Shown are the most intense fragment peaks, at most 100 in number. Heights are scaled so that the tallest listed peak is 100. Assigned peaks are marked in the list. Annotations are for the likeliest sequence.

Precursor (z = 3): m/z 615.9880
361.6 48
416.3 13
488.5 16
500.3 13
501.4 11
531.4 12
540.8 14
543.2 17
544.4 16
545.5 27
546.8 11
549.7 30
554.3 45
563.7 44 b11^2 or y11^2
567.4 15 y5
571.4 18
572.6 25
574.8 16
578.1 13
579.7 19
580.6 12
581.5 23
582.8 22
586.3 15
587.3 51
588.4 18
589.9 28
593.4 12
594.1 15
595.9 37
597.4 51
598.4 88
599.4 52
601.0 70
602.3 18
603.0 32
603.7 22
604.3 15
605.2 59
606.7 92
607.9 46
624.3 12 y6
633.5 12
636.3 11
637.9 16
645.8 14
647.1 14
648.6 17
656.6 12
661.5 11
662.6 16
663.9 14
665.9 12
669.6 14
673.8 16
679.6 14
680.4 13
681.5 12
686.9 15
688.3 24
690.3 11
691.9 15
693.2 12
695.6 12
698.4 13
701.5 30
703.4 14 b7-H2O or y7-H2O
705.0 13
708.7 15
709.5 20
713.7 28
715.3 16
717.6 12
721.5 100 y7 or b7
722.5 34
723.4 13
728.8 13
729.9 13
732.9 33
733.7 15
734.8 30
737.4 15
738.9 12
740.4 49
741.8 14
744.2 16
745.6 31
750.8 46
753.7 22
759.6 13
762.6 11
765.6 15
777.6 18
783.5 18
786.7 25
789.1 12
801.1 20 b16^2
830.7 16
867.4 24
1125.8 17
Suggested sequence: GKTLSSFFGSLPGFSSAR
Match probability: 99%
Could also be: none
PTMs: none
Chemical formula: C84H128N22O25
Calculated mass: 1844.9421 Da
Mass error: +0.0 ppm
Matched intensity: 9%
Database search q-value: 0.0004

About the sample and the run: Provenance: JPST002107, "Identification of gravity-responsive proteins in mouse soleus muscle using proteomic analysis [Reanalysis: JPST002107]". Organism: Mus musculus. The sample: strain: C57BL/6J; material: soleus muscle; treatment: hindlimb unloading. Proteins were digested with trypsin. Acquired on LTQ Orbitrap Elite. Low-resolution MS/MS; allow 0.5 m/z on fragment masses.